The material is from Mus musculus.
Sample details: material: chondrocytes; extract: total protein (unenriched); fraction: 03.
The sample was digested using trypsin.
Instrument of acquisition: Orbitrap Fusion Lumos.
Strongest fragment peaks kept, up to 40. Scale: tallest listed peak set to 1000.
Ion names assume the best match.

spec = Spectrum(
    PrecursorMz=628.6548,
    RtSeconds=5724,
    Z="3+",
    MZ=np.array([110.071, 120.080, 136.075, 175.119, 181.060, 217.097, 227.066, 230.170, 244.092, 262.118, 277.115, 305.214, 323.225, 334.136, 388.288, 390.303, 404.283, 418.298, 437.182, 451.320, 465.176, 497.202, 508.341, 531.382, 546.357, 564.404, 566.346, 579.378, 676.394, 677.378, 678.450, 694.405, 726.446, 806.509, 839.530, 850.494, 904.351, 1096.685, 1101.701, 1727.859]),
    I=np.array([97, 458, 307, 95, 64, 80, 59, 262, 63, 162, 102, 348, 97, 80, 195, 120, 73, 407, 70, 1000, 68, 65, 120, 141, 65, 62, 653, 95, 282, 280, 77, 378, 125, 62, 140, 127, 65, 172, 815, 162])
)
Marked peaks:
- 451.320: y1
- 566.346: y2
- 120.080: imm F
- 694.405: y3
- 305.214: tag ion
- 136.075: imm Y
- 676.394: y3-H2O
- 677.378: y3-NH3
- 262.118: b2
- 850.494: y5
- 465.176: b4-NH3
- 904.351: b7-NH3
- 497.202: internal-YGFE
- 244.092: internal-QD
Best candidate: FNYGFEYLGVQDK(tmtpro) (confidence 90%)
Theoretical neutral mass: 1882.9426 Da
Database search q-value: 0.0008
Protein match: Cytoplasmic dynein 1 heavy chain 1 (Dync1h1, Q9JHU4)
Protein positions: 1864-1876
Stretches of unproven order: F1-N2, Y3-L8, G9-V10